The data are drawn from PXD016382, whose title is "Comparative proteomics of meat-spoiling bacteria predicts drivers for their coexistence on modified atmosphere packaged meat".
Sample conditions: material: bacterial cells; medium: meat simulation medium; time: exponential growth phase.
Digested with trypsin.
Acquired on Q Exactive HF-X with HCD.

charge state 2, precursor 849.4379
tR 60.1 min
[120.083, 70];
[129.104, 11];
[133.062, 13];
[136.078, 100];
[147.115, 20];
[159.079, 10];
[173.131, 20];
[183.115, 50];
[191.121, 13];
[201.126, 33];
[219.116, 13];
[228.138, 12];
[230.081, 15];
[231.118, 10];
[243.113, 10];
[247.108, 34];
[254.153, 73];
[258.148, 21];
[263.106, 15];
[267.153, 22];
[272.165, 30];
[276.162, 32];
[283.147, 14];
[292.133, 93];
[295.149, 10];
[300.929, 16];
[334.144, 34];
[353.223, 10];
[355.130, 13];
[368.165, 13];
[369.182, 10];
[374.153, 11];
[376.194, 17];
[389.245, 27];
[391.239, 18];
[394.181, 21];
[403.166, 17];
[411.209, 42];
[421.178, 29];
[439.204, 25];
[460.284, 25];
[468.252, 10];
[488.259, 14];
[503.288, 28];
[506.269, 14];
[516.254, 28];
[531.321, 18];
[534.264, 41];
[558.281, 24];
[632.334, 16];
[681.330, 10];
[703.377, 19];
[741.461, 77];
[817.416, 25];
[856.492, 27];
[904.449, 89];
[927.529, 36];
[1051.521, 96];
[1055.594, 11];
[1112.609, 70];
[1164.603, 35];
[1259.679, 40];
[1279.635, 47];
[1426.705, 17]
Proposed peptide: ISAFDLFSNAENIEK - 99%
Chemical formula: C76H116N18O26 | Calculated monoisotopic mass: 1696.8308 Da | Mass error: +17.9 ppm | Bond coverage: 13 of 14 | Precursor neutral mass: 1696.861 Da
What each peak is:
mz,ion
1051.521,y9
904.449,y8
254.153,b3-H2O
120.083,F immonium
183.115,b2-H2O
1279.635,y11
534.264,b5
1164.603,y10
334.144,int. AFD
201.126,b2
276.162,y2
272.165,b3
421.178,int. SAFD
516.254,b5-H2O
503.288,y4
389.245,y3
817.416,y7
258.148,y2-H2O
147.115,y1
173.131,a2
703.377,y6
1426.705,y12
376.194,int. FDL
632.334,y5
263.106,int. FD
506.269,a5
219.116,int. AF
191.121,int. AF-CO
228.138,int. NI
129.104,y1-H2O
159.079,int. SA